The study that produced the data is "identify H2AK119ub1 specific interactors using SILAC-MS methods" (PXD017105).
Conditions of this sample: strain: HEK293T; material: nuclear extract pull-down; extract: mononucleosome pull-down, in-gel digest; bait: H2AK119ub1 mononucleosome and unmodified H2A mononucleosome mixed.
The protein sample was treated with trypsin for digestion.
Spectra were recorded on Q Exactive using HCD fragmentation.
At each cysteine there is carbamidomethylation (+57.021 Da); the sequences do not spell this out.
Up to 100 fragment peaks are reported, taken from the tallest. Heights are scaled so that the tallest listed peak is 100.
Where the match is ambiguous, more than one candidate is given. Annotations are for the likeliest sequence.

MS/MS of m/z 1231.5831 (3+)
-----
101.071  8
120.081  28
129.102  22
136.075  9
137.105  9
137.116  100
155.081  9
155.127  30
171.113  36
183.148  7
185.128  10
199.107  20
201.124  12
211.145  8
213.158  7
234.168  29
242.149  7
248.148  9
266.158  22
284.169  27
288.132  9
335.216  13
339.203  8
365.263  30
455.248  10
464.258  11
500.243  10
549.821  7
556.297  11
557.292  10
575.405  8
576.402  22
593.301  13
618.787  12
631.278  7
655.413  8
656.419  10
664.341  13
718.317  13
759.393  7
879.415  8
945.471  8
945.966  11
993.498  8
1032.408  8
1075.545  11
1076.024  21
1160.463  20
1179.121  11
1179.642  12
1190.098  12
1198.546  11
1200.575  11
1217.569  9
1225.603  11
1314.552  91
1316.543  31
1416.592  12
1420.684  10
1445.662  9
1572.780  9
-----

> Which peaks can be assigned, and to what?
155.127: y1
284.169: y2
500.243: y4
631.278: y5
718.317: y6
1314.552: y12
199.107: b2
335.216: b3
464.258: b4
593.301: b5
664.341: b6
879.415: b8
618.787: b11(2+)
1420.684: b13
945.471: b17(2+)
1075.545: b19(2+)
1190.098: b21(2+)
137.116: y1-H2O
266.158: y2-H2O
993.498: b18-NH3(2+)
171.113: a2
1225.603: prec-H2O(3+)
155.081: PG internal
185.128: LA internal
201.124: SL internal
234.168: PK(+8) internal
242.149: LAG internal
101.071: immonium Q
120.081: immonium F
945.966: b17(2+) M+1

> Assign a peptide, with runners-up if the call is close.
1) TPK(+8)EEAQSLEDLAGFK(+8)ELFQTPGPSEESMTDEK(+8) (0.90)